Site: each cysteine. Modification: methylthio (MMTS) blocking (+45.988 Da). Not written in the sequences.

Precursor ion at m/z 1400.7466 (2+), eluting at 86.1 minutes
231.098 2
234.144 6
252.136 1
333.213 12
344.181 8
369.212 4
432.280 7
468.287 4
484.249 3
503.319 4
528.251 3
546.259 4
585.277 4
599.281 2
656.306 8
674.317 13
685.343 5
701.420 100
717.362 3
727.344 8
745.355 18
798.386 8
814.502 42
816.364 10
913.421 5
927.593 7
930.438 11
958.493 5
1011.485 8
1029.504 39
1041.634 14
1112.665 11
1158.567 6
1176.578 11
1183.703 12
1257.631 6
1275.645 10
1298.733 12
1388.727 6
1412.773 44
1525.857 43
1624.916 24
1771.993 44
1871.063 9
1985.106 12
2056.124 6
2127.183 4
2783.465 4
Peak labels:
231.10  b2+
234.14  y2+
333.21  y3+
344.18  b3+
369.21  PTAV internal
432.28  y4+
503.32  y5+
528.25  b5-H2O+
546.26  b5+
656.31  b7-H2O+
674.32  b7+
701.42  y7+
717.36  a8+
727.34  b8-H2O+
745.36  b8+
798.39  b9-H2O+
814.50  y8+
927.59  y9+
930.44  b10+
1011.49  b11-H2O+
1029.50  b11+
1041.63  y10+
1112.67  y11+
1158.57  b12-H2O+
1176.58  b12+
1183.70  y12+
1257.63  b13-H2O+
1275.65  b13+
1298.73  y13+
1388.73  b14+
1412.77  y14+
1525.86  y15+
1624.92  y16+
1771.99  y17+
1871.06  y18+
1985.11  y19+
2056.12  y20+
2127.18  y21+
Possible sequences:
1. TELMAGAAANVFVINDAANILPTAVVSK (prob. 99%)
Molecular formula: C124H206N32O39S
Calculated mass: 2799.4841 Da
Precursor mass error: -1.9 ppm
Cleavages seen: 22 of 27
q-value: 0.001
Protein: Vitellogenin-like (AOXY_G13922, A0AAD8G1Q3)
Measured neutral mass: 2799.479 Da

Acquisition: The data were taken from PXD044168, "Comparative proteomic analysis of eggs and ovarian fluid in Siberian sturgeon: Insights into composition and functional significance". The sample material stems from Acipenser baerii. The proteins underwent trypsin digestion. The peptides were measured on Orbitrap Exploris 480.